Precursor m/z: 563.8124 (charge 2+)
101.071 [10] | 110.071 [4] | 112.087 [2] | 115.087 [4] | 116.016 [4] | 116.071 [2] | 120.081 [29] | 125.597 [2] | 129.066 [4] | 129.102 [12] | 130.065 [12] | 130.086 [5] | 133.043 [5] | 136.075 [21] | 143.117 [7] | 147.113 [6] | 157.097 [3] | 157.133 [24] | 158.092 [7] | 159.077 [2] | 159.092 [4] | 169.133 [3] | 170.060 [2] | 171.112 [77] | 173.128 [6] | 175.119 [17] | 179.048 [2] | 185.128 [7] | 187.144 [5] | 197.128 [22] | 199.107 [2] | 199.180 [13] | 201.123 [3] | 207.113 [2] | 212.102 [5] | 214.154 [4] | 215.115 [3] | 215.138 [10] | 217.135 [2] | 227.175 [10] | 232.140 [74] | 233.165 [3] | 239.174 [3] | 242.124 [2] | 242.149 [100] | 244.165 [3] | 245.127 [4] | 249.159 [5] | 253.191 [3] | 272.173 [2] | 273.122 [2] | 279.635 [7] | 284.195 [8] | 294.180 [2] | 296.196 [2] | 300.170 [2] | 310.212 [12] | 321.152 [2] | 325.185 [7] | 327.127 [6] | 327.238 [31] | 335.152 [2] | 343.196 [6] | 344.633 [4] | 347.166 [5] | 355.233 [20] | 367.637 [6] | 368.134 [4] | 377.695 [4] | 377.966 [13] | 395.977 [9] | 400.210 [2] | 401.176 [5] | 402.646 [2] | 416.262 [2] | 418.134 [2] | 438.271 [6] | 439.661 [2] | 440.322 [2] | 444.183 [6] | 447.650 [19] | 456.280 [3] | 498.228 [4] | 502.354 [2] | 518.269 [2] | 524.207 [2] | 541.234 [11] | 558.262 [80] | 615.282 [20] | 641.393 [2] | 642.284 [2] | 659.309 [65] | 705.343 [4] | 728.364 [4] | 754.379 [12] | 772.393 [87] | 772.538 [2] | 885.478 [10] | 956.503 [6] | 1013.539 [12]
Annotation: b3 242.149, y7 772.393, y5 558.262, b2 171.112, y2 232.140, y6 659.309, a4 327.238, internal AI-CO 157.133, internal LT-H2O 197.128, b4 355.233, y1 175.119, internal IL-CO 199.180, y7-H2O 754.379, y10 1013.539, y5-NH3 541.234, y8 885.478, internal LT 215.138, internal GA-CO 101.071, internal IL 227.175, y1-NH3 158.092, a2 143.117, y5^2 279.635, internal AI 185.128, internal PND 327.127, y4-NH3 444.183, internal LT-CO 187.144, internal PN 212.102, y3 347.166, a3 214.154, y7-H2O^2 377.695, internal GA 129.066, y2-NH3 215.115, R-NH3 immonium 112.087, y6-NH3 642.284, internal TP 199.107, y6-H2O^2 321.152
Best candidate: LGAILTPNDGR (prob. 99%)
Chemical formula: C48H83N15O16; Calculated mass: 1125.6142 Da; Mass error: -3.5 ppm; Bonds covered: 9 of 10; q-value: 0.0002; Protein's organism: Homo sapiens; Order taken from the database: P7-N8

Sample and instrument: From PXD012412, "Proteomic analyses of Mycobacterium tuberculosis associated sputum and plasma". Species in the dataset: Mycobacterium tuberculosis and Homo sapiens. Sample details: extract: FASP tryptic digest. The proteins underwent trypsin digestion. Instrument: Q Exactive, HCD.